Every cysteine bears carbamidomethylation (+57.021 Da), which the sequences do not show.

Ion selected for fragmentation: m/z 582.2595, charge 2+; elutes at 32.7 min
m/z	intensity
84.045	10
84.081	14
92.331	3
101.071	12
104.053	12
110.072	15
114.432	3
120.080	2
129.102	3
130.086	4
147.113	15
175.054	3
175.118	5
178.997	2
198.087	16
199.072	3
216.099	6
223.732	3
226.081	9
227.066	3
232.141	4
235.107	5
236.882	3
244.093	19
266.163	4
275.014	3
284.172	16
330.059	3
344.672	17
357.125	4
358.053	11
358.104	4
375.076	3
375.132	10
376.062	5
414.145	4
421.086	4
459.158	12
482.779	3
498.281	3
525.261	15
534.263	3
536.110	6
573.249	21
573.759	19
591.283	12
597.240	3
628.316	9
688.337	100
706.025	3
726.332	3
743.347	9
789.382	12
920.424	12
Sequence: QDMTPGGTSGGR
How sure: almost certain
Chemical formula: C44H74N16O19S
Error: +0.7 ppm
Share of listed intensity explained: 57%
Backbone bonds with an ion: 7 of 11
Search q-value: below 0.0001
Observed mass: 1162.504 Da
Residues the ladder does not order: Q1-D2, G7-G10
What each peak is:
175.118  y1
232.141  y2
534.263  y6
591.283  y7
688.337  y8
344.672  y8 2+
789.382  y9
920.424  y10
244.093  b2
375.132  b3
226.081  b2-H2O
227.066  b2-NH3
357.125  b3-H2O
358.104  b3-NH3
459.158  b4-NH3
101.071  a1
216.099  a2
573.249  parent-H2O 2+
84.045  imm(Q-NH3)
104.053  imm(M)

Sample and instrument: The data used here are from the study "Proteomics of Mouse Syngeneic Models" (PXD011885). The sample derives from Mus musculus. The sample: strain: LLCsr; tumor type: lung cancer; extract: membrane-enriched fraction. Enzyme: trypsin. Which instrument and fragmentation? Q Exactive and HCD.